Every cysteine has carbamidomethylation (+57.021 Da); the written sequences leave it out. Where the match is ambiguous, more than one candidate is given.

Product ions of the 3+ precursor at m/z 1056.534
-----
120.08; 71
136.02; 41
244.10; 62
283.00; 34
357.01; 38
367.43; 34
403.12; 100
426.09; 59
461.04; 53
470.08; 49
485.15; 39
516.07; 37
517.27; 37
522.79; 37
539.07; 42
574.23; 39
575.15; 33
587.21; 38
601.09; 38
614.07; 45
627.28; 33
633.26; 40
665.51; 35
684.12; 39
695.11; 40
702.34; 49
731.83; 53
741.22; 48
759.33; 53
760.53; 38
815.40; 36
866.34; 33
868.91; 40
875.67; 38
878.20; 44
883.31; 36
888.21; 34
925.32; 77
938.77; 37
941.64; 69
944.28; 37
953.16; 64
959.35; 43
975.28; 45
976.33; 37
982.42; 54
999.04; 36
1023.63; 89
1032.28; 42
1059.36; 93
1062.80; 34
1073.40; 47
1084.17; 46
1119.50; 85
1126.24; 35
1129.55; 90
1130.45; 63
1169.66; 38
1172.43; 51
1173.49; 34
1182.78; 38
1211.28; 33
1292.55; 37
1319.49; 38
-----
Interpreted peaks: y4 403.12; y5 516.07; y6 587.21; y7 702.34; y8 815.40; y9 944.28; y10 1059.36; y11 1172.43; y12 1319.49; y17^2+ 938.77; b8 959.35; b10 1129.55; b11 1292.55; b15^2+ 868.91; b16^2+ 925.32; imm F 120.08; imm Y 136.02; b10 M+1 1130.45; y11 M+1 1173.49
Peptide call: IREVFDQAIGYSPCVLFIDEIDAIGGNR - 99%
Mods: only the fixed ones; Chemical formula: C141H219N37O44S; Calculated monoisotopic mass: 3166.5757 Da; Share of listed intensity explained: 34%; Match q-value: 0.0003; From protein: Smallminded, isoform A (smid, Q9VS62); Residues: 332-359; Taxon: Drosophila melanogaster; Precursor neutral mass: 3166.580 Da; Order not shown by the fragments: I1-A8, I9-G10, S12-V15, G25-R28

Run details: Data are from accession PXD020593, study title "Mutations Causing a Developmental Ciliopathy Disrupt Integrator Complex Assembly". Organisms in this study: Drosophila melanogaster and Homo sapiens. Protein cleavage by trypsin. The instrument used was Orbitrap Fusion. Fragment m/z values are accurate only to about 0.5.